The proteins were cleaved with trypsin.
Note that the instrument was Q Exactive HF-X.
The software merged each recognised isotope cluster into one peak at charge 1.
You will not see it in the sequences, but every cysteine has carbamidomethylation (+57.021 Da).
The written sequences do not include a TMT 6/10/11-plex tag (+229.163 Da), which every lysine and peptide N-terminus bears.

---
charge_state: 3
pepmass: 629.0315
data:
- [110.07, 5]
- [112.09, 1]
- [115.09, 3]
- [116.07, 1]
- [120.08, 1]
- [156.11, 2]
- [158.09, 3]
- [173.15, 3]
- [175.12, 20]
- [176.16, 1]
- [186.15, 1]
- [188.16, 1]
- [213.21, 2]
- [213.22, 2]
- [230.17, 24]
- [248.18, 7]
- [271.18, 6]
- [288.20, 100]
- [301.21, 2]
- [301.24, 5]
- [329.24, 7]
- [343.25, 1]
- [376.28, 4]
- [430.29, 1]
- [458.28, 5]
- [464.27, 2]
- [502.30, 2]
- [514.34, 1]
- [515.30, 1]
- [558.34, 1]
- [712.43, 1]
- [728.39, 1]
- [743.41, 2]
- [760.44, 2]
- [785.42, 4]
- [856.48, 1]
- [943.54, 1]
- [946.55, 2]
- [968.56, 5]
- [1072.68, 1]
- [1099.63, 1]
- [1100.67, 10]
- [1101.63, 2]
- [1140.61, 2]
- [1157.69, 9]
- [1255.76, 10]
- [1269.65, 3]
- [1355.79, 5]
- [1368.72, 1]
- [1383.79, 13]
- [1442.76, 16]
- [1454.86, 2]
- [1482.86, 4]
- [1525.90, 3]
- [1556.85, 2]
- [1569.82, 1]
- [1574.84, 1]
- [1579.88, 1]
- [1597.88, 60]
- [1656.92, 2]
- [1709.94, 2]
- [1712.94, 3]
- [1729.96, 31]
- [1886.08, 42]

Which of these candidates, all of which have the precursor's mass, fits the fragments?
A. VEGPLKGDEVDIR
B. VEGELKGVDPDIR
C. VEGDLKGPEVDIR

Answer C: VEGDLKGPEVDIR.

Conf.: firm
Annotated peaks: 112.09 imm(R-NH3) | 158.09 y1-NH3 | 175.12 y1 | 230.17 intact tag | 271.18 y2-NH3 | 288.20 y2 | 301.24 a1 | 329.24 b1 | 430.29 a2 | 458.28 b2 | 502.30 y4 | 515.30 b3 | 728.39 y6 | 743.41 b5 | 785.42 y7 | 1072.68 a6 | 1100.67 b6 | 1157.69 b7 | 1255.76 y9 | 1355.79 a9 | 1383.79 b9 | 1454.86 a10 | 1482.86 b10 | 1556.85 y12 | 1579.88 b11-H2O | 1597.88 b11